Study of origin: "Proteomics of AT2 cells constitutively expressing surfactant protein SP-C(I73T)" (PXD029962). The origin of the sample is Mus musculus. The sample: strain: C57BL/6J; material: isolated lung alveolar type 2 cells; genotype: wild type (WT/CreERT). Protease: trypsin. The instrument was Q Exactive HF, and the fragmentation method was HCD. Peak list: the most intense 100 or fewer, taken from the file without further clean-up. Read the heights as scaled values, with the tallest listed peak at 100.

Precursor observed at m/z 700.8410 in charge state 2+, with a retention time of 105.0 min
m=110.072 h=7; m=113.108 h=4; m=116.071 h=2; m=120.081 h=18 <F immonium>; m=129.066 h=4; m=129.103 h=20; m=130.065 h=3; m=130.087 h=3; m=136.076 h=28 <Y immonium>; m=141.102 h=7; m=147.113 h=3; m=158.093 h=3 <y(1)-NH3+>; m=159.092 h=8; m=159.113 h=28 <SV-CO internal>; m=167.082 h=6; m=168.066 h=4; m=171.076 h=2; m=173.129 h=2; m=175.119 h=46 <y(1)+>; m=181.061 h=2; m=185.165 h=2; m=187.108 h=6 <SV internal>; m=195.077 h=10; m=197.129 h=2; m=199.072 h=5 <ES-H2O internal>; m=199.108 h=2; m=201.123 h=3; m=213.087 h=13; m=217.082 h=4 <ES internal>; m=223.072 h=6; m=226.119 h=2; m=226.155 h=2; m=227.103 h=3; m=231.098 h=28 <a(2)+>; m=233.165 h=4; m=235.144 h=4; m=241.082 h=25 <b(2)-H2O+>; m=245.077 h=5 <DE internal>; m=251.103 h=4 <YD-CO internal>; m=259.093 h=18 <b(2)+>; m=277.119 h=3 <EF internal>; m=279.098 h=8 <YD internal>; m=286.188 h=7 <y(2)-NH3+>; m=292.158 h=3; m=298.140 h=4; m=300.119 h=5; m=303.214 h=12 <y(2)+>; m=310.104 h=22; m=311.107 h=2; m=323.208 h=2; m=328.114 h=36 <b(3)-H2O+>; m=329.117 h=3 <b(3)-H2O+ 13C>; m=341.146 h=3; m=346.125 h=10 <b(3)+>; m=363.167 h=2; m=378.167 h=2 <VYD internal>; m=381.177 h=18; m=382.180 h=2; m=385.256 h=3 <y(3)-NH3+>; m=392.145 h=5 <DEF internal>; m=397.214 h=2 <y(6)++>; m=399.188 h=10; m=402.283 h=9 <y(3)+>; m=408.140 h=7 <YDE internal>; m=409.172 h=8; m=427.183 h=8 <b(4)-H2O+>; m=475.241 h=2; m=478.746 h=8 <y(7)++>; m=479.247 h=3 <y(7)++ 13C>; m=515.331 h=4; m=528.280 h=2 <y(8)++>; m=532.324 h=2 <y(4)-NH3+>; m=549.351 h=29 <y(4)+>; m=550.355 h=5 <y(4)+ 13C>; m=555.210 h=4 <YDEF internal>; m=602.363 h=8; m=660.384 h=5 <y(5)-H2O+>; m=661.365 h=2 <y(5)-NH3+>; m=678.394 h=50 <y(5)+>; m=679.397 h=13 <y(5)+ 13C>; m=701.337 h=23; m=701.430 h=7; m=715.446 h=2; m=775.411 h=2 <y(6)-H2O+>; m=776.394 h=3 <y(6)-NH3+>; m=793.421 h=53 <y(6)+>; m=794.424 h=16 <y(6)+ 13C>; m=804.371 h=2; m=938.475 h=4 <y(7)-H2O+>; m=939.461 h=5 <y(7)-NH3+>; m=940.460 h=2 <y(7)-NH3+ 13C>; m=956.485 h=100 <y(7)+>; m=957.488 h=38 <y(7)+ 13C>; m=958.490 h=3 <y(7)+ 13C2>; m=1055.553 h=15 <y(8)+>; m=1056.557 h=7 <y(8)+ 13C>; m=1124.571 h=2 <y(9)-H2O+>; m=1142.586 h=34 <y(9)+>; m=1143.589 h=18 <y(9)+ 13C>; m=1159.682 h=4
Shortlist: {"EESVYDEFVKR": "99%"}
Cleavages seen: 9 of 10
Source protein: Aldehyde dehydrogenase 1A1 (Aldh1a1, P24549)
Protein positions: 312-322
Protein's organism: Mus musculus
Order not shown by the fragments: none